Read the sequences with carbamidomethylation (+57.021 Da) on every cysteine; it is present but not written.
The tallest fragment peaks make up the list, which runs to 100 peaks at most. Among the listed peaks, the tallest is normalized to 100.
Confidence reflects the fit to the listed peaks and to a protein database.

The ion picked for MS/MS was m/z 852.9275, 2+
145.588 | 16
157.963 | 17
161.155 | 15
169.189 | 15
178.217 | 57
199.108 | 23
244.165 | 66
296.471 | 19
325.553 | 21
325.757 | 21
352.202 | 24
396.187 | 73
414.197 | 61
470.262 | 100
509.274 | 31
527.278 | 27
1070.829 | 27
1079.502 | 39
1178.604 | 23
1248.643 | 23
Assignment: (fo)-GINTLVTYDMVPEPK - 0.35
Precursor neutral mass: 1703.840 Da
Assigned peaks: {"y4": 470.262, "b4-18": 396.187, "y2": 244.165, "b4": 414.197, "y9": 1079.502, "b5-18": 509.274, "b5": 527.278, "b2": 199.108}

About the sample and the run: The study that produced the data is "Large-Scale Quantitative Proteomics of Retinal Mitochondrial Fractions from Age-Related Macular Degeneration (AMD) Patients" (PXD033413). In terms of species, the sample is from Homo sapiens. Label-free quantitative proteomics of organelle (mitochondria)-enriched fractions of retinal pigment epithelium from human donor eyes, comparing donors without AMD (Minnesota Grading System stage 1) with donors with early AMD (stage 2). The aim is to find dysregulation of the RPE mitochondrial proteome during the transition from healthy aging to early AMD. Sample conditions: material: retinal pigment epithelium, organelle-enriched fraction; clinical group: early AMD (Minnesota Grading System stage 2). Proteolysis: trypsin. These spectra were measured on Orbitrap Fusion Lumos.